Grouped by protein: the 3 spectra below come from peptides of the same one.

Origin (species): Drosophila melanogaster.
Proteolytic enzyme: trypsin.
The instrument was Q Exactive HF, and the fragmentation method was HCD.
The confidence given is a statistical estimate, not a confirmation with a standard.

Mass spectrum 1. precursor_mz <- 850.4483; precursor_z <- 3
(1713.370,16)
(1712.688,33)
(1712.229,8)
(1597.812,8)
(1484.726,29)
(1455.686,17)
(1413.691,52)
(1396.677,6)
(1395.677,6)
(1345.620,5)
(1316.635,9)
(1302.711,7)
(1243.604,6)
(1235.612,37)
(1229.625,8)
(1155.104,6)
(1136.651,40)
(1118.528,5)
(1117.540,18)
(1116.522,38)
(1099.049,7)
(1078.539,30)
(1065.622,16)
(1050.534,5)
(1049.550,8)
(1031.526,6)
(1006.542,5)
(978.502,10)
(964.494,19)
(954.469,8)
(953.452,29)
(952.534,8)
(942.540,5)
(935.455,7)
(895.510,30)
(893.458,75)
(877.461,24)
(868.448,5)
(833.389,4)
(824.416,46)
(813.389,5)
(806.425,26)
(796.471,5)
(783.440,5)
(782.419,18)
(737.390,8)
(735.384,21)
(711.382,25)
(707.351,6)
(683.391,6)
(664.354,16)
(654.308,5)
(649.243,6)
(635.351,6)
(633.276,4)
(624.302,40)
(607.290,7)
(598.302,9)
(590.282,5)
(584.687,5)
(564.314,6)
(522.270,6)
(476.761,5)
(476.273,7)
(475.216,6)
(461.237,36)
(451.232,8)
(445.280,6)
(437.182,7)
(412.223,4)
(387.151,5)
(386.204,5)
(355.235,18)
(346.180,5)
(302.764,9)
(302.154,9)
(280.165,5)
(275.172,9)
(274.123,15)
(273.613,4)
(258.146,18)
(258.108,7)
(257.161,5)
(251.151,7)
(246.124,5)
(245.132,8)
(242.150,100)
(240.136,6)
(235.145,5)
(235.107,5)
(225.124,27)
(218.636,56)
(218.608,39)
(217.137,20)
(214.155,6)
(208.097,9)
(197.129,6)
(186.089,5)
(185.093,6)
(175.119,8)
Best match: LQIFLAEHLAPSLYESLYGEQK
Conf.: 0.99
Peak annotations: b2 242.150; y12 1413.691; y7 824.416; b10 1136.651; y5 624.302; y9 1116.522; y4 461.237; y8 953.452; y13 1484.726; b2-NH3 225.124; b3 355.235; y2-NH3 258.146; b9 1065.622; y2 275.172; y11 1316.635; y10 1229.625; y6 737.390; int. LAEH 451.232; b8 952.534; y14 1597.812; y8-H2O 935.455; int. HL 251.151; int. EQ 258.108; b12-H2O 1302.711; y12-NH3 1396.677; y12^2 707.351; y12-H2O 1395.677; int. PS 185.093; a2 214.155; int. IFLA 445.280; y2-H2O 257.161; int. PSLYE 590.282; y3-H2O 386.204; b8^2 476.761

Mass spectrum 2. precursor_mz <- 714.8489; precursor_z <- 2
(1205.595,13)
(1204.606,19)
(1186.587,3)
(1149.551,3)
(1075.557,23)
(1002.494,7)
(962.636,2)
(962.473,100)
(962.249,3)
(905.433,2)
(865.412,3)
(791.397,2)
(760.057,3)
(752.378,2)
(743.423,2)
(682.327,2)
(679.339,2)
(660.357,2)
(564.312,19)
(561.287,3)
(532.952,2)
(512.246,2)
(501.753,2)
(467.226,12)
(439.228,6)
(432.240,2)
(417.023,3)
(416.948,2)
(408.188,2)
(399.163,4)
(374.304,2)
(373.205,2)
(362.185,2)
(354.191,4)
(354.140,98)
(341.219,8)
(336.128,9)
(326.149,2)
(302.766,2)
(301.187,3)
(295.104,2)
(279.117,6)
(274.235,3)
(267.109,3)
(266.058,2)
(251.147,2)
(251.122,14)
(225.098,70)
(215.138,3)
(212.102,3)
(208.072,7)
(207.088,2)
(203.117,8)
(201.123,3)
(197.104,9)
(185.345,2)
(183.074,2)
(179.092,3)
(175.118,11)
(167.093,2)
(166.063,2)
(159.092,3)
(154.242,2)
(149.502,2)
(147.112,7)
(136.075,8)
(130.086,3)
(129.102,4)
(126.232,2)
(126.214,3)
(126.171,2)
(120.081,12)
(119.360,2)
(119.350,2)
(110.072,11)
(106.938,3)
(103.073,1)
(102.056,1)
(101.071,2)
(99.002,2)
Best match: SHEIPWDIFER
Conf.: 0.99
Peak annotations: y7 962.473; b3 354.140; b2 225.098; y8 1075.557; y4 564.312; y9 1204.606; b4 467.226; Imm-F 120.081; Imm-H 110.072; y1 175.118; a2 197.104; b3-H2O 336.128; a4 439.228; int. PWD 399.163; y9-H2O 1186.587; int. HE 267.109; y6 865.412; Imm-W 159.092; b2-H2O 207.088; int. IPWD 512.246; y5 679.339; a3 326.149; Imm-E 102.056

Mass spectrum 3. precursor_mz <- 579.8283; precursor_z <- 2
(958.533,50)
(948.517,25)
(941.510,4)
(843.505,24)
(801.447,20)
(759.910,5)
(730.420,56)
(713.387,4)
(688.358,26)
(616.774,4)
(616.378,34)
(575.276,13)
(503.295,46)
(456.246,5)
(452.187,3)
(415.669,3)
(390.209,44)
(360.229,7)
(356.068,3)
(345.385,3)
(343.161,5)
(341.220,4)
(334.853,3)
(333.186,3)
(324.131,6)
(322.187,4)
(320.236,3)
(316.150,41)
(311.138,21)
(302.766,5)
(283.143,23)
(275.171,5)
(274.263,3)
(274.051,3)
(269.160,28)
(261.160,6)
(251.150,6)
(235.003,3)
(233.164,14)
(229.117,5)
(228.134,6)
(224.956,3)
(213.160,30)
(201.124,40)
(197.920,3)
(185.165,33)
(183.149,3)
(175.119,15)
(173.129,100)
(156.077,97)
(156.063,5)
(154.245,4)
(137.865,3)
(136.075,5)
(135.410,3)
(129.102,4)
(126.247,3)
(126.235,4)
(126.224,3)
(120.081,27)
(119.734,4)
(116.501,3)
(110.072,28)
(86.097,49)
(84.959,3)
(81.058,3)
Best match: SLDLNLLGSAR
Conf.: 0.99
Peak annotations: a2 173.129; y7 730.420; y9 958.533; Imm-L/I 86.097; y5 503.295; y4 390.209; b3 316.150; b2 201.124; y6 616.378; y8 843.505; y1 175.119; int. LN 228.134; int. LD 229.117; int. DLN 343.161; int. LDLN 456.246; y9-NH3 941.510; int. LNL 341.220; y7-NH3 713.387; y3 333.186

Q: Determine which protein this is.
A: GH26015p (Dmel\CG8888, Q7K3N4).

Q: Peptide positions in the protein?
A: SHEIPWDIFER (29-39), SLDLNLLGSAR (204-214), LQIFLAEHLAPSLYESLYGEQK (363-384).

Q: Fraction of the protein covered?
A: 44 of 388 amino acid residues (11%).